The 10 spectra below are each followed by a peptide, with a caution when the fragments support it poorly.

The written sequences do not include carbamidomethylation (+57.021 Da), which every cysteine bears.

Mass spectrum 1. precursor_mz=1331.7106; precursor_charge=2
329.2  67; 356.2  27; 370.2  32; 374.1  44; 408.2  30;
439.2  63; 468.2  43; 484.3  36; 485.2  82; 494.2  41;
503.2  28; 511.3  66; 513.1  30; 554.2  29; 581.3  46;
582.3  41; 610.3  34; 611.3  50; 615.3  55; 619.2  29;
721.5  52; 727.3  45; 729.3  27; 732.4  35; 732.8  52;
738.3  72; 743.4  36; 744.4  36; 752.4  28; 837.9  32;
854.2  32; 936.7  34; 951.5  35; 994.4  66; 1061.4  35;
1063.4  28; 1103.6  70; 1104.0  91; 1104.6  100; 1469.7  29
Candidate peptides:
* QSIQPPSTQVQQQIENIQLQINK (90%)
Share of listed intensity explained: 29%; Order taken from the database: Q1-I3, P6-S7, T8-I17, L19-Q20, I21-K23
Peak annotations:
y3	374.1
y5	615.3
y6	743.4
y19^2+	1104.0
b3	329.2
b5	554.2
b7	738.3
y3-18	356.2
y4-18	484.3
b4-18	439.2

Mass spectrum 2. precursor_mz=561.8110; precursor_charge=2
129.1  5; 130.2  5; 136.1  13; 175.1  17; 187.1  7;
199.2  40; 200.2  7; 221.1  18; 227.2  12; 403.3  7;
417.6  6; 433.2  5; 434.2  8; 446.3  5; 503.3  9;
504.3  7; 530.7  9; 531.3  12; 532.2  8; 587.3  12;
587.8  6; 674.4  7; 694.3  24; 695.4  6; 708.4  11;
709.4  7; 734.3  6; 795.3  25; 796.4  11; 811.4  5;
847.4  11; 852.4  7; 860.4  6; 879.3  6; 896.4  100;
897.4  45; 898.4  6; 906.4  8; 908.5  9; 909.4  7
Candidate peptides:
* LITTYQVER (99%)
Share of listed intensity explained: 60%; Order taken from the database: V7-E8
Peak annotations:
y1	175.1
y3	403.3
y4	531.3
y5	694.3
y6	795.3
y7	896.4
b2	227.2
y7-17	879.3
a2	199.2
imm Y	136.1
y5 13C	695.4
y6 13C	796.4
y7 13C	897.4

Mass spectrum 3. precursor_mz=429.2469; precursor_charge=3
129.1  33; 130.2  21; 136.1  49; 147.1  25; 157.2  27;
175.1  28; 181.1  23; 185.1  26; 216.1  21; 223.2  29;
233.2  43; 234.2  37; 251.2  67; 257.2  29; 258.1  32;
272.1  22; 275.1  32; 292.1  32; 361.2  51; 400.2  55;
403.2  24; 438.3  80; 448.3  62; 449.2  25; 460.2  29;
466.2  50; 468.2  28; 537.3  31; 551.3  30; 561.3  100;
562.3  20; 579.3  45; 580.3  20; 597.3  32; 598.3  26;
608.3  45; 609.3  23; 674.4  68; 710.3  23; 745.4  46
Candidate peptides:
* HLQSLVAVYQK (99%)
Share of listed intensity explained: 48%; Order taken from the database: H1-L2, Q3-S4
Peak annotations:
y1	147.1
y2	275.1
y3	438.3
y4	537.3
y5	608.3
b2	251.2
b4	466.2
b5	579.3
y1-18	129.1
y2-18	257.2
b2-18	233.2
b3-18	361.2
b4-18	448.3
a2	223.2
imm Y	136.1
b5 13C	580.3
y5 13C	609.3

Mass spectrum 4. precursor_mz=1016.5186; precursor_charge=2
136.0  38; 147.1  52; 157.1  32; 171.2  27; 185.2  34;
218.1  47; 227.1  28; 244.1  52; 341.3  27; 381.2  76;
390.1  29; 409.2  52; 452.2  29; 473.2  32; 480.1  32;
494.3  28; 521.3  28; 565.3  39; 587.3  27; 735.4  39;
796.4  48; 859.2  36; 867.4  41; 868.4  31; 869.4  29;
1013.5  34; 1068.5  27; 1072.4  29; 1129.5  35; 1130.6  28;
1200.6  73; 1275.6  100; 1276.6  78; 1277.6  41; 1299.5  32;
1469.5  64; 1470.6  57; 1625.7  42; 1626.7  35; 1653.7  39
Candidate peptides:
* DQLGITEPPVDAPYEFLK (90%)
Share of listed intensity explained: 31%; Order taken from the database: D1-Q2, L3-E7, P8-D11, P13-E15, F16-L17
Peak annotations:
y1	147.1
y6	796.4
y7	867.4
y11	1275.6
b2	244.1
b15	1625.7
b2-17	227.1
imm Y	136.0
y11 13C	1276.6
b15 13C	1626.7

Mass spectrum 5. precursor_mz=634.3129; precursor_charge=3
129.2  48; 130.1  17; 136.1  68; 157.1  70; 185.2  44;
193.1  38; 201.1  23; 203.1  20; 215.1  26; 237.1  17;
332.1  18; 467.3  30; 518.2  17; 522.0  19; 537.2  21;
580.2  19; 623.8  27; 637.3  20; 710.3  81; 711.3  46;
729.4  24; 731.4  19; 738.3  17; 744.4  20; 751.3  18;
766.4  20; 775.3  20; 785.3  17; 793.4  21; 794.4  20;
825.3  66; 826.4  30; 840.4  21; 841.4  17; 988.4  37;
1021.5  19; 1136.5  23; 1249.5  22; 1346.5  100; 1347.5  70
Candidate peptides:
* ALEIKPNFYDGWYER (99%)
Share of listed intensity explained: 55%; Order taken from the database: A1-L2, E3-I4, G11-W12, Y13-R15
Peak annotations:
y3	467.3
y5	710.3
y6	825.3
y7	988.4
y9	1249.5
y10	1346.5
y11^2+	738.3
b2	185.2
b7	766.4
a2 or y1-18	157.1
imm Y	136.1
y5 13C	711.3
y6 13C	826.4
y10 13C	1347.5

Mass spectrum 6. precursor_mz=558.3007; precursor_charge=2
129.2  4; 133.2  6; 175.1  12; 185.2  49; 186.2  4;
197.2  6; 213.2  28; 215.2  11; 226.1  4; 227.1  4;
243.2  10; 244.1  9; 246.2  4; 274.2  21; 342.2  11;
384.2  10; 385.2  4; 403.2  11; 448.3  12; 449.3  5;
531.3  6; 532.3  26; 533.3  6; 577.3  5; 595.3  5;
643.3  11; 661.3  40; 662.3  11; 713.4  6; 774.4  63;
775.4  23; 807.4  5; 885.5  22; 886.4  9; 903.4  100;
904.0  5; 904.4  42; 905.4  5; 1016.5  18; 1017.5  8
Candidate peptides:
* VLEIEEEVR (99%)
Share of listed intensity explained: 72%; Order taken from the database: none
Peak annotations:
y1	175.1
y2	274.2
y3	403.2
y4	532.3
y5	661.3
y6	774.4
y7	903.4
y8	1016.5
b2	213.2
b3	342.2
b6	713.4
y5-18	643.3
y7-18	885.5
a2	185.2
y4 13C	533.3
y5 13C	662.3
y6 13C	775.4
y8 13C	1017.5

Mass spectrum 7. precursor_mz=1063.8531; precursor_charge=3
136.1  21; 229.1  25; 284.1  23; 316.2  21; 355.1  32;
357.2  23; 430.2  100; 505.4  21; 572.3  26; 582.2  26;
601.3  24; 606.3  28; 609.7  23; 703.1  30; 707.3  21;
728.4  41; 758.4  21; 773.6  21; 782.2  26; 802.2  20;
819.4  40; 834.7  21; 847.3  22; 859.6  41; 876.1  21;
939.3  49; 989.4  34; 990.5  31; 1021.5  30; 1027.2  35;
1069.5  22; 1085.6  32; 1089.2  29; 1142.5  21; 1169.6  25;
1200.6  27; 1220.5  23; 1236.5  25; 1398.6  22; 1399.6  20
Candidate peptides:
* IVIGEGERDEAPMLYIGEEVGICTQPDAK (60%)
Peak annotations:
y4	430.2
y7	819.4
y9	989.4
b11	1169.6
y3-17	316.2
y7-17	802.2
y11-17	1200.6
imm Y	136.1

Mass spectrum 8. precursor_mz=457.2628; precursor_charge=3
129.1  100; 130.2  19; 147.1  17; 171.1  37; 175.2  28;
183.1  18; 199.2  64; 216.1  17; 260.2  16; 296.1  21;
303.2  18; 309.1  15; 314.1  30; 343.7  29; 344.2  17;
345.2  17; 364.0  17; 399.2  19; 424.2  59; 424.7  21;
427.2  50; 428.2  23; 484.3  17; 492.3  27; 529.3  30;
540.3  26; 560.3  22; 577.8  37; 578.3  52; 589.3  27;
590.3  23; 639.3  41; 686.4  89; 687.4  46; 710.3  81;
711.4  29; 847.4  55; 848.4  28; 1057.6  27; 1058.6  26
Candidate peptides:
* SKPPIHAFFLGR (99%)
Share of listed intensity explained: 42%; Order taken from the database: S1-K2, P4-I5, L10-G11
Peak annotations:
y1	175.2
y3	345.2
y4	492.3
y5	639.3
y6	710.3
y7	847.4
y7^2+	424.2
y9	1057.6
y9^2+	529.3
y10^2+	578.3
b2	216.1
b11^3+	399.2
b3-17	296.1
b11-18^2+	589.3
y6 13C	711.4
y7 13C	848.4

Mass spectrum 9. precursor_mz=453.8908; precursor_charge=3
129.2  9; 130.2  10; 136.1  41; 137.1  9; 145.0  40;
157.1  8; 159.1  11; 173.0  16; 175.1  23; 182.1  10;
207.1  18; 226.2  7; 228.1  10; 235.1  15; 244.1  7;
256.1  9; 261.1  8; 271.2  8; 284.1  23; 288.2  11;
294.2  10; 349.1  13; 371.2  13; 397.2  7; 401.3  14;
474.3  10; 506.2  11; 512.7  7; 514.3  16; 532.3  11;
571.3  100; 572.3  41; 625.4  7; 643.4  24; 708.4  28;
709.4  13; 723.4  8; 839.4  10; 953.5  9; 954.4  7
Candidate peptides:
* TAYANMHPWLR (99%)
Share of listed intensity explained: 59%; Order taken from the database: T1-A2
Peak annotations:
y1	175.1
y2	288.2
y3	474.3
y4	571.3
y5	708.4
y6	839.4
y7	953.5
y8^2+	512.7
b2	173.0
b5^2+	261.1
y1-18	157.1
y2-17	271.2
a2	145.0
imm Y	136.1
imm W	159.1
y4 13C	572.3
y5 13C	709.4

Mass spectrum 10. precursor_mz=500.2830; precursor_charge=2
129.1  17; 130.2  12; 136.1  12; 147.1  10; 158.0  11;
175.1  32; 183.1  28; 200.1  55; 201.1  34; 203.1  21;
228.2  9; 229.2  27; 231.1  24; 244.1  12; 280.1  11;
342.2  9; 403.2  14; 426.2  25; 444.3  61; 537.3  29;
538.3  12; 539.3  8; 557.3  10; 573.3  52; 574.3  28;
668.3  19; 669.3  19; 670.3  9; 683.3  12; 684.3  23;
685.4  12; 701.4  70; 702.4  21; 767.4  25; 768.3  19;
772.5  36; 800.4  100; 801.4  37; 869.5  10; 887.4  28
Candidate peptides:
* AQVQGLLDR (99%)
Share of listed intensity explained: 47%; Order taken from the database: A1-Q2, G5-L6, L7-D8
Peak annotations:
y1	175.1
y3	403.2
y5	573.3
y6	701.4
y7	800.4
b2	200.1
y1-17	158.0
y6-18	683.3
y6-17	684.3
b2-17	183.1
y6-17 13C	685.4
y6 13C	702.4
y7 13C	801.4

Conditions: The biological material was derived from Trichodesmium erythraeum IMS101. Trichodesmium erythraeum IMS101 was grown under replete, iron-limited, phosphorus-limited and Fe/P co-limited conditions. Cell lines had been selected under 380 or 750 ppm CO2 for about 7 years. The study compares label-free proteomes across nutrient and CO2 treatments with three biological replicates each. Sample details: strain: IMS101. Protease for the digest: trypsin. What were the spectra measured on? Orbitrap Fusion. Fragment masses are of low resolution, good to about 0.5 m/z.